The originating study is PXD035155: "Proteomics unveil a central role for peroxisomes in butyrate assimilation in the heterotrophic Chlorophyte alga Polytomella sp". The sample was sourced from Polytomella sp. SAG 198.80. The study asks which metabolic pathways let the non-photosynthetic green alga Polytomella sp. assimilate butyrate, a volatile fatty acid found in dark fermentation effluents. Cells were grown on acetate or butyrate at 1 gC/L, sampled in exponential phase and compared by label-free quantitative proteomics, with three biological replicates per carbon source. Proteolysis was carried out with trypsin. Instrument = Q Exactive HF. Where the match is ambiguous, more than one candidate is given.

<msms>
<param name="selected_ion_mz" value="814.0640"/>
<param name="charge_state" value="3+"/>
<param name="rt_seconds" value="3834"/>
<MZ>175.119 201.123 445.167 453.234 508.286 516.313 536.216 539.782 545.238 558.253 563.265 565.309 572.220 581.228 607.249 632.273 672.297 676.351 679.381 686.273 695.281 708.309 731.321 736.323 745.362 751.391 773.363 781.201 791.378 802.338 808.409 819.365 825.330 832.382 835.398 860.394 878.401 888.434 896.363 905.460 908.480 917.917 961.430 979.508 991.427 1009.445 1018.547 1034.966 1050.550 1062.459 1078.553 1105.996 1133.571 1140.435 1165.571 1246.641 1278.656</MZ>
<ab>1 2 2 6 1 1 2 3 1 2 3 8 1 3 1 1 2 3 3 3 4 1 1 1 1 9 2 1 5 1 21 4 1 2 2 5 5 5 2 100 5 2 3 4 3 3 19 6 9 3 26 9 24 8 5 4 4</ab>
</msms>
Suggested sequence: LAAC(cam)FLDSMANLDLPGWGYGIR
Reliability: secure, 99%
Also possible: n/a
Modified residues: carbamidomethylation on C4
Chemical formula: C110H166N28O31S2
Bonds covered: 14 of 21
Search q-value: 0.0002
Residues whose order the peaks leave open: L1-F5, A10-N11, Y19-I21
Identified fragments:
175.119: y1
453.234: y8++
508.286: y4
536.216: int(C(cam)FLD)
563.265: b5
565.309: y5
676.351: b6
751.391: y6
773.363: b7-H2O
791.378: b7
808.409: y7
860.394: b8-H2O
878.401: b8
888.434: y8-NH3
905.460: y8
991.427: b9-H2O
1009.445: b9
1018.547: y9
1133.571: y10
1246.641: y11